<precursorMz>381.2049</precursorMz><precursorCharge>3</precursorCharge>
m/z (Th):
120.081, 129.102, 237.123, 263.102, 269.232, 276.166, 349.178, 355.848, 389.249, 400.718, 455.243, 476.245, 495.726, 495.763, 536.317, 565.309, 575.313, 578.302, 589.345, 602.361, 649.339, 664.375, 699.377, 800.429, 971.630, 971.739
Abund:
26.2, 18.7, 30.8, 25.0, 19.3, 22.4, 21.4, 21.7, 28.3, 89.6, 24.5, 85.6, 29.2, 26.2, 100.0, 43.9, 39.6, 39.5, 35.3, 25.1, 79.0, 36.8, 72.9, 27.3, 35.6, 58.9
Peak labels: 120.081 = immonium F; 129.102 = y1-H2O; 389.249 = y3; 400.718 = y6++; 536.317 = y4; 699.377 = y5; 800.429 = y6
Putative peptide: NQVTYFNKK, 99%
Formula: C52H80N14O15 | Mass error: +0.1 ppm | Matched intensity: 34% | Bonds covered: 4 of 8 | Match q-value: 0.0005 | Neutral mass: 1140.593 Da | Order not fixed by the main ion series: N1-V3, N7-K9

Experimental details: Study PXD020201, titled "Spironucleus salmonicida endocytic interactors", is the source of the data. Species sampled: Spironucleus salmonicida. Sample details: extract: native anti-HA co-immunoprecipitation eluate. Digestion: trypsin. The mass spectrometer was Orbitrap Fusion Lumos.